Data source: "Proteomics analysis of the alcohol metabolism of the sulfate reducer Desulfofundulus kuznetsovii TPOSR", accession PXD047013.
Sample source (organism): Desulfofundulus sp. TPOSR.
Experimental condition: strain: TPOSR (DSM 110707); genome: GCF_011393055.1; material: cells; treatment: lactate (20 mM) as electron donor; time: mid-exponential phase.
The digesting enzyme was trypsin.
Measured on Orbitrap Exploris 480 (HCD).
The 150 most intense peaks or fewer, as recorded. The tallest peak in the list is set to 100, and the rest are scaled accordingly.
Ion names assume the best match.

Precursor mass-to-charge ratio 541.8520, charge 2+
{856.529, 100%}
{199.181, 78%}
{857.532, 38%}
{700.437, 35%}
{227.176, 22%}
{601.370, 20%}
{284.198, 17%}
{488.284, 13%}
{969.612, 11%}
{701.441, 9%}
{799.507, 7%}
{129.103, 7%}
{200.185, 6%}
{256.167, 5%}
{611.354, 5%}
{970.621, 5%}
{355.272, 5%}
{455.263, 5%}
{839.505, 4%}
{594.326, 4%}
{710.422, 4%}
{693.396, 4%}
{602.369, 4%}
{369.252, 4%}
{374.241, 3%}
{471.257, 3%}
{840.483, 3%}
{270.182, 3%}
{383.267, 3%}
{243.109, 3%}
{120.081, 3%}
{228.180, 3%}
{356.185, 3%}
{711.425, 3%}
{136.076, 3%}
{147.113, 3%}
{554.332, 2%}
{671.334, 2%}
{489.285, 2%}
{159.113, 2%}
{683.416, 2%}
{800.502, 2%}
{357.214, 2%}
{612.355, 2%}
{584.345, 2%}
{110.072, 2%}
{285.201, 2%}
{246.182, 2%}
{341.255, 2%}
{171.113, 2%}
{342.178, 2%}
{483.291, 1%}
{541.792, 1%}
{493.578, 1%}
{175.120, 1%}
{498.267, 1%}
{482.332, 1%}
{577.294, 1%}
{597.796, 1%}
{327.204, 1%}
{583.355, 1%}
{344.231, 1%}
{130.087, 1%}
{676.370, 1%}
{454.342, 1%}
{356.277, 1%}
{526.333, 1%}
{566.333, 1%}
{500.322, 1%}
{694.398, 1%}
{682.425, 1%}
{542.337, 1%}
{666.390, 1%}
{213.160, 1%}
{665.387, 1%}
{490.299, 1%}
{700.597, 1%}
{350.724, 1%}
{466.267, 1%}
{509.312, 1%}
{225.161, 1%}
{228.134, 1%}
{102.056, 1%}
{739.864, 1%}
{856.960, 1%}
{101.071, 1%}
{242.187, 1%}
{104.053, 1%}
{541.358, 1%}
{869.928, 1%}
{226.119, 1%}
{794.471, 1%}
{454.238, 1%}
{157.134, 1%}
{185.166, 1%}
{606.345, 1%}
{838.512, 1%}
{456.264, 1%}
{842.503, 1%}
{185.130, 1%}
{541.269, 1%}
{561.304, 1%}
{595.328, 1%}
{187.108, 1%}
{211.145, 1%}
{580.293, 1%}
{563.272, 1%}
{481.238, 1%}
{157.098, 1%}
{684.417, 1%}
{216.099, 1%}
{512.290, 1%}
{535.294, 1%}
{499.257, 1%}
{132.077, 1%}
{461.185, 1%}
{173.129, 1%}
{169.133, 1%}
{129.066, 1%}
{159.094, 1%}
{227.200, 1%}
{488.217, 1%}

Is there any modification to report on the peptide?
None to report.

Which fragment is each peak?
y8 = 856.53; a2 = 199.18; y8 M+1 = 857.53; y6 = 700.44; b2 = 227.18; y5 = 601.37; b3 = 284.20; y4 = 488.28; y9 = 969.61; y6 M+1 = 701.44; y7 = 799.51; y1-H2O = 129.10; a2 M+1 = 200.19; GVV internal = 256.17; y9 M+1 = 970.62; a4 = 355.27; VLNQ internal = 455.26; y8-NH3 = 839.51; y5 M+1 = 602.37; IGVV internal = 369.25; y3 = 374.24; y4-NH3 = 471.26; IGV internal = 270.18; b4 = 383.27; NQ internal = 243.11; b2 M+1 = 228.18; y1 = 147.11; y4 M+1 = 489.29; y6-NH3 = 683.42; y3-NH3 = 357.21; y5-NH3 = 584.35; b3 M+1 = 285.20; y2 = 246.18; IG internal = 171.11; NQV internal = 342.18; b5 = 482.33; VLN internal = 327.20; y1-NH3 = 130.09; a5 = 454.34; a4 M+1 = 356.28; VL internal = 213.16; y6²⁺ = 350.72; LN internal = 228.13; imm(Q) = 101.07; VL-CO internal = 185.17; VLNQ internal M+1 = 456.26; GV internal = 157.10; y6-NH3 M+1 = 684.42

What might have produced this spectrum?
* IIGVVLNQVK [99%]

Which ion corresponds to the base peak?
The ion y8 accounts for m/z 856.529: the last 8 residues (GVVLNQVK), charge 1+.

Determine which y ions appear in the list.
y1, y2, y3, y4, y5, y6, y7, y8 and y9.

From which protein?
non-specific protein-tyrosine kinase (GFC01_14800, A0A6N7ITP8, Desulfofundulus thermobenzoicus), residues 205 to 214; the same sequence is also encoded elsewhere (other genes: 1).